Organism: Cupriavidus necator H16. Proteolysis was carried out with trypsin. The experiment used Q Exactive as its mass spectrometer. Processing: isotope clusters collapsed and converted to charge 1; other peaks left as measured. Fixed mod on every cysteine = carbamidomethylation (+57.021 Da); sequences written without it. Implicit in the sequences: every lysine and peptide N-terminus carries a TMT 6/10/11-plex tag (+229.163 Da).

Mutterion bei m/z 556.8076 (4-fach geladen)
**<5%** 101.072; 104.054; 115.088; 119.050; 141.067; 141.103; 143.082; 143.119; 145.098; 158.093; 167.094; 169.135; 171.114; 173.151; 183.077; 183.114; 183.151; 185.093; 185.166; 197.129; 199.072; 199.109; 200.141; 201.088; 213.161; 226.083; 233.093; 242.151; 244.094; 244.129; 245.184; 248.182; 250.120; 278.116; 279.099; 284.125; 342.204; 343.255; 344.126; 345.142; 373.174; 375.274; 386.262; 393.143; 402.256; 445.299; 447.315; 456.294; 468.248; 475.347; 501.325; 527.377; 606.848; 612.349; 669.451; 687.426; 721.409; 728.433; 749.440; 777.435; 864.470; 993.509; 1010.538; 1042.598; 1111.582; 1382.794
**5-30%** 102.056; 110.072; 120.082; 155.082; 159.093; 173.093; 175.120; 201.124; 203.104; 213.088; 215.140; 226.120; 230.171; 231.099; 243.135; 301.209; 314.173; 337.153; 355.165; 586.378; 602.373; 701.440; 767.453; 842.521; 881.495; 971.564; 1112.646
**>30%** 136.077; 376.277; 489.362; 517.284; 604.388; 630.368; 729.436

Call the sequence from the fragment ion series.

The neutral mass of the precursor (m/z 556.8076, 4+) is 2223.201 Da.

In the y series, reading runs from the C-terminus and begins at water plus a proton (19.018):
y1 376.277: +357.259 = K(+229.16)
y2 489.362: +113.085 = L/I
y3 604.388: +115.026 = D
y4 767.453: +163.065 = Y
y5 881.495: +114.042 = N
y6 1010.538: +129.043 = E
y7 1111.582: +101.044 = T
Intact peptide (MH+) less the final y ion: 1112.63 = a stretch that the mass alone does not identify

Beginning at a proton (1.007), read the b ions from the N-terminus:
b1 301.209: +300.202 = A with the terminal +229.16
b2 402.256: +101.047 = T
b3 517.284: +115.028 = D
b4 630.368: +113.084 = L/I
b5 729.436: +99.068 = V
b6 842.521: +113.085 = L/I
b7 971.564: +129.043 = E
b8 1042.598: +71.034 = A

From b 1042.598, y 1111.582 and the neutral mass: 71.04 = A

matched_peptide = ATDIVIEAATENYDLK; calculated_mass = 2223.204 Da. These steps cannot tell L from I.

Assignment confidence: firm, 99%
Ions assigned:
| m/z | ion |
|---|---|
| 517.284 | b3+ |
| 729.436 | b5+ |
| 376.277 | y1+ |
| 630.368 | b4+ |
| 489.362 | y2+ |
| 136.077 | imm. Y |
| 604.388 | y3+ |
| 230.171 | intact tag |
| 842.521 | b6+ |
| 243.135 | int(IE) |
| 971.564 | b7+ |
| 102.056 | imm. E |
| 881.495 | y5+ |
| 767.453 | y4+ |
| 155.082 | int(AT-H2O) |
| 226.120 | int(AAT-H2O) |
| 231.099 | int(TE) |
| 173.093 | int(AT) |
| 314.173 | int(IEA) |
| 301.209 | b1+ |
| 602.373 | a4+ |
| 215.140 | int(IE-CO) |
| 701.440 | a5+ |
| 213.088 | int(TE-H2O) |
| 586.378 | y3-H2O+ |
| 203.104 | int(TE-CO) |
| 201.088 | int(EA) |
| 1042.598 | b8+ |
| 250.120 | int(NY-CO) |
| 185.166 | int(IV-CO) |
| 345.142 | int(TEN) |
| 226.083 | int(EN-H2O) |
| 279.099 | int(YD) |
| 244.094 | int(EN) |
| 1010.538 | y6+ |
| 278.116 | int(NY) |
| 213.161 | int(IV) |
| 115.088 | int(AA-CO) |
| 183.077 | int(EA-H2O) |
| 864.470 | y5-NH3+ |
| 244.129 | int(AAT) |
| 402.256 | b2+ |
| 143.082 | int(AA) |
| 993.509 | y6-NH3+ |
| 1111.582 | y7+ |
| 145.098 | int(AT-CO) |
| 373.174 | int(EAAT) |
| 749.440 | y4-H2O+ |
| 245.184 | y2++ |
| 393.143 | int(NYD) |
| 342.204 | int(VIE) |